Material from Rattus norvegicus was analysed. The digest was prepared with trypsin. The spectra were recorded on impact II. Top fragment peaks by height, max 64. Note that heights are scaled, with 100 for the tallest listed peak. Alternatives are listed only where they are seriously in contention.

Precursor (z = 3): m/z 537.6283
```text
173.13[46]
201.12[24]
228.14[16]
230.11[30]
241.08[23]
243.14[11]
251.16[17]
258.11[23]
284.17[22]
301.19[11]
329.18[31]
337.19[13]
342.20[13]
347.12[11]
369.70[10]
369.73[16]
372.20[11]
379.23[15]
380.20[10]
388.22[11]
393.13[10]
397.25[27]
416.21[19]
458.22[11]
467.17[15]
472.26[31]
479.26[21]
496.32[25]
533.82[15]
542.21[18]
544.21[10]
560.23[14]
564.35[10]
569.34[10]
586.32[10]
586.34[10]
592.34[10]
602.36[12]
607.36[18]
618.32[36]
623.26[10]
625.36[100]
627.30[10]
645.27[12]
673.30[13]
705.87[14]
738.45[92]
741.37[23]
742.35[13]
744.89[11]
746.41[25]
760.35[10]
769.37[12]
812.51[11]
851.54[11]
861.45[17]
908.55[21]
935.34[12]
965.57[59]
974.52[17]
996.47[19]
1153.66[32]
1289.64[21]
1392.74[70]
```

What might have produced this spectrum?
SIQESTGGIIEVLHK [firm]

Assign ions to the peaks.
173.13 a2
201.12 b2
243.14 int. IE
284.17 y2
301.19 a3
329.18 b3
342.20 int. IEV
369.73 y6++
397.25 y3
458.22 b4
479.26 int. EVLH
496.32 y4
533.82 y10++
607.36 y5-H2O
625.36 y5
705.87 y13++
738.45 y6
760.35 b8
851.54 y7
908.55 y8
965.57 y9
1153.66 y11
1392.74 y13-H2O

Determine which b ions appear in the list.
b2, b3, b4 and b8.

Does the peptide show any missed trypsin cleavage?
No site was missed.